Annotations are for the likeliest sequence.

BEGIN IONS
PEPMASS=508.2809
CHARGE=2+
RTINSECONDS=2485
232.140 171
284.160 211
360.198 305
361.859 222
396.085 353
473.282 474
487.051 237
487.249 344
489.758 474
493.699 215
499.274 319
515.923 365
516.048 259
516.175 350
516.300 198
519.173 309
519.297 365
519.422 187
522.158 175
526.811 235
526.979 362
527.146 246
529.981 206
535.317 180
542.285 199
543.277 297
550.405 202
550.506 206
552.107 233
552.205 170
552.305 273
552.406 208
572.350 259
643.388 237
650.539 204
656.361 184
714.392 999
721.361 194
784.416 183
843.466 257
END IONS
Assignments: {"232.140": "y2", "360.198": "y3", "473.282": "y4", "499.274": "precursor-18(2+)", "543.277": "b6", "572.350": "y5", "643.388": "y6", "656.361": "b7", "784.416": "b8", "843.466": "y8"}
Candidate peptides:
1. TAAEAVLQGR | high, 99%
Modified residues: none
Theoretical neutral mass: 1014.5458 Da
Error: +1.4 ppm
Intensity explained: 24%
Bonds covered: 6 of 9
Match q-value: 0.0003
Species: Homo sapiens
Precursor neutral mass: 1014.547 Da
Order taken from the database: T1-A2, A3-E4, G9-R10

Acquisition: Sampled organism(s): Homo sapiens. Recorded for this sample: material: tumor tissue; clinical group: clear cell renal cell carcinoma; extract: HLA class I peptides (W6/32 immunoprecipitation). Protease treatment was omitted before the peptides were measured. Precursors were fragmented using CID; instrument: LTQ Orbitrap.